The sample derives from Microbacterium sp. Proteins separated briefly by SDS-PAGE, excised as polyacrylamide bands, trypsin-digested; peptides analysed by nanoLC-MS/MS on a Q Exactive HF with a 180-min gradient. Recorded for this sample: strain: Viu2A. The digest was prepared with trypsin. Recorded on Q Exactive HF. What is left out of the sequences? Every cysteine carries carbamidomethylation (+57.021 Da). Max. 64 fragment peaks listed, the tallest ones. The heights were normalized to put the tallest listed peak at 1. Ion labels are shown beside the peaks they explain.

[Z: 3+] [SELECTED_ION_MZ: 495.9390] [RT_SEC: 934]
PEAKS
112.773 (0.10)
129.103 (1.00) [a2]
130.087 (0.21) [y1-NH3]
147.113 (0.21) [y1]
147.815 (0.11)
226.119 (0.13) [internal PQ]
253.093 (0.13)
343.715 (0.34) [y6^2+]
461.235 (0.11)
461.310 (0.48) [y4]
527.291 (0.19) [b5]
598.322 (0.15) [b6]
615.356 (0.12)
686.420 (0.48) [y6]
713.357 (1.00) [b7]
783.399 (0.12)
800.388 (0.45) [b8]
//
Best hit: GVRVDADSPQSVKK
Probability: 0.90
Calculated mass: 1484.7947 Da
Share of listed intensity explained: 87%
Backbone bonds with an ion: 6 of 13
Precursor neutral mass: 1484.795 Da